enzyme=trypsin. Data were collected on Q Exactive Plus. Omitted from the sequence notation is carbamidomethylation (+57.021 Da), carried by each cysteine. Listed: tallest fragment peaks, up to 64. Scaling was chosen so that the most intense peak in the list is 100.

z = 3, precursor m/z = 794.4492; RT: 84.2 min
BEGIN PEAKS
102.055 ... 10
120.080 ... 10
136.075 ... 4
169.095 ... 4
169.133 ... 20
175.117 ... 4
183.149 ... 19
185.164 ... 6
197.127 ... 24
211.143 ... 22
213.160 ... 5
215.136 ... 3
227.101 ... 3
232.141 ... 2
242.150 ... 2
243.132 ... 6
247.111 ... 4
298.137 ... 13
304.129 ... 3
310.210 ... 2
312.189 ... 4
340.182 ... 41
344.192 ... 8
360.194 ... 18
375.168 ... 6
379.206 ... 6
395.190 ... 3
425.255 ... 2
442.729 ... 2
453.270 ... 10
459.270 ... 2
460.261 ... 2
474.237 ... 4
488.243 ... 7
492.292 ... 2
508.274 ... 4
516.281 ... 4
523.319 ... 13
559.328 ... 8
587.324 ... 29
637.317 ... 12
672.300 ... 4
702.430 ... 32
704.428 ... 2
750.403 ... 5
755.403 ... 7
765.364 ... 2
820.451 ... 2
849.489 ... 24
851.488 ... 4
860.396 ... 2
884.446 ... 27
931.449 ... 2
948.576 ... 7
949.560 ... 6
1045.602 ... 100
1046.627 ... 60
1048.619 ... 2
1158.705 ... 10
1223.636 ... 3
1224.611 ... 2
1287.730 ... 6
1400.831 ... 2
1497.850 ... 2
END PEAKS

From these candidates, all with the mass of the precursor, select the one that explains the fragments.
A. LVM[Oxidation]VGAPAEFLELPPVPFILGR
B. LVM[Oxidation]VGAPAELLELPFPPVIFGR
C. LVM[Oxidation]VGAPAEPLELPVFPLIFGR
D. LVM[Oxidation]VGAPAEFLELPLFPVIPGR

The answer is C, LVM[Oxidation]VGAPAEPLELPVFPLIFGR. b and y ions that find a matching peak: 11 for A, 12 for B, 21 for C and 10 for D.

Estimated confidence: 99%
Matched peaks: 102.06 -> Imm-E | 120.08 -> Imm-F | 169.10 -> int(AP) | 169.13 -> int(PV-CO) | 175.12 -> y_1 | 183.15 -> int(PL-CO) | 185.16 -> a_2 | 197.13 -> int(PV) | 211.14 -> int(PL) | 213.16 -> b_2 | 227.10 -> int(EP) | 232.14 -> y_2 | 243.13 -> int(LE) | 247.11 -> int(VM[Oxidation]) | 298.14 -> int(PAE) | 310.21 -> int(LPV) | 360.19 -> b_3 | 375.17 -> int(M[Oxidation]VGA) | 379.21 -> y_3 | 395.19 -> int(PAEP) | 425.26 -> y_7 2+ | 453.27 -> int(PLEL) | 459.27 -> b_4 | 492.29 -> y_4 | 508.27 -> int(PAEPL) | 516.28 -> b_5 | 523.32 -> y_9 2+ | 559.33 -> a_6 | 587.32 -> b_6 | 637.32 -> int(PAEPLE) | 702.43 -> y_6 | 755.40 -> b_8 | 820.45 -> b_9-CH4SO | 849.49 -> y_7 | 884.45 -> b_9 | 948.58 -> y_8 | 1045.60 -> y_9 | 1158.71 -> y_10 | 1223.64 -> b_12 | 1287.73 -> y_11 | 1400.83 -> y_12